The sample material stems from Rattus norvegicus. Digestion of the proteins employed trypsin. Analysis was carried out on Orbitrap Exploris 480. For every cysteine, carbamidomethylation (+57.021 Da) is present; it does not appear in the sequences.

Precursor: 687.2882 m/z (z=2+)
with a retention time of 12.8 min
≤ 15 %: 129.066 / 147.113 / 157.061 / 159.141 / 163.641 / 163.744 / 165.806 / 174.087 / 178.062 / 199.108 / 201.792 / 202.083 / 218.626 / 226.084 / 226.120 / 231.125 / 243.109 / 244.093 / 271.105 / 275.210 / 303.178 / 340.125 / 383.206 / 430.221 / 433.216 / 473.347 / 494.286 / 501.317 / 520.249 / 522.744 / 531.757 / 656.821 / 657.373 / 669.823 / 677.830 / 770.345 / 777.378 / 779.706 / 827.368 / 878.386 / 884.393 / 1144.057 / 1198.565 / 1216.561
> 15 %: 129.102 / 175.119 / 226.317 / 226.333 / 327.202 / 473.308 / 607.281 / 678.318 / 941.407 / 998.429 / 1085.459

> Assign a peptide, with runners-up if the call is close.
GGSSSGGGGYSSGGGSR
ID confidence: almost certain

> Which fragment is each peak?
174.087 a3, 175.119 y1, 202.083 b3, 271.105 b4-H2O, 433.216 y5, 520.249 y6, 607.281 y7, 770.345 y8, 827.368 y9, 884.393 y10, 941.407 y11, 998.429 y12, 1085.459 y13

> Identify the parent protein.
Keratin, type II cytoskeletal 2 epidermal (Krt2, Q6IG02), residues 604 to 620.

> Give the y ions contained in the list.
y1, y5, y6, y7, y8, y9, y10, y11, y12 and y13.

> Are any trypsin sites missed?
Zero missed sites.

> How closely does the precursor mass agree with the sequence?
The expected m/z is 687.2875, making the error +1.1 ppm.